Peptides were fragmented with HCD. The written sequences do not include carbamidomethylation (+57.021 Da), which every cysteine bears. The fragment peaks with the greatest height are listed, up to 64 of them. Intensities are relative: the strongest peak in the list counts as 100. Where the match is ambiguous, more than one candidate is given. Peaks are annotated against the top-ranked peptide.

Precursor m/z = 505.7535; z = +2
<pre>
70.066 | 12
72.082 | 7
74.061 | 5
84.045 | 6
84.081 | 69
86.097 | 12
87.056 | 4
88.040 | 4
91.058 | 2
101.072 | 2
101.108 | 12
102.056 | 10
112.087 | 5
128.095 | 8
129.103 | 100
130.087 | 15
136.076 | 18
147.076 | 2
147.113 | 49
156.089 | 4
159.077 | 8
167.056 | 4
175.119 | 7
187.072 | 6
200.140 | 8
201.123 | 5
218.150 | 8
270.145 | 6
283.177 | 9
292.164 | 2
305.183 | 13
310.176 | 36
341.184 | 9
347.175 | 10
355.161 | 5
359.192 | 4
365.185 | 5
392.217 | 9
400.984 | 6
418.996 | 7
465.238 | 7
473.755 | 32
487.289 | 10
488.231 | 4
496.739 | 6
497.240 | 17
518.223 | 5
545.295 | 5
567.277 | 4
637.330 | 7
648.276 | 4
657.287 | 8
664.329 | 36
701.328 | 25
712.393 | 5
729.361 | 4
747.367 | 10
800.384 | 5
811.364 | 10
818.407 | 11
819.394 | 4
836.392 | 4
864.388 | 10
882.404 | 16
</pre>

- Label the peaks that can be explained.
  - 147.113: y1 +K
- 310.176: y2 +Y
- 567.277: y5 +GAE
- 664.329: y6 +P
- 811.364: y7 +M(+15.99)
- 882.404: y8 +A
- 200.140: b2 +KA
- 347.175: b3 +M(+15.99)
- 701.328: b7
- 864.388: b8 +Y
- 129.103: y1-H2O
- 130.087: y1-NH3
- 292.164: y2-H2O
- 747.367: y7-CH4SO
- 818.407: y8-CH4SO
- 283.177: b3-CH4SO
- 637.330: b7-CH4SO
- 101.108: a1
- 836.392: a8
- 473.755: p-CH4SO++
- 497.240: p-NH3++
- 355.161: int(PGAE)
- 518.223: int(PGAEY)
- 70.066: imm. P
- 84.045: imm. E-H2O
- 84.081: imm. K-NH3
- 102.056: imm. E
- 136.076: imm. Y

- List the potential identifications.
  KAM(+15.99)PGAEYK - high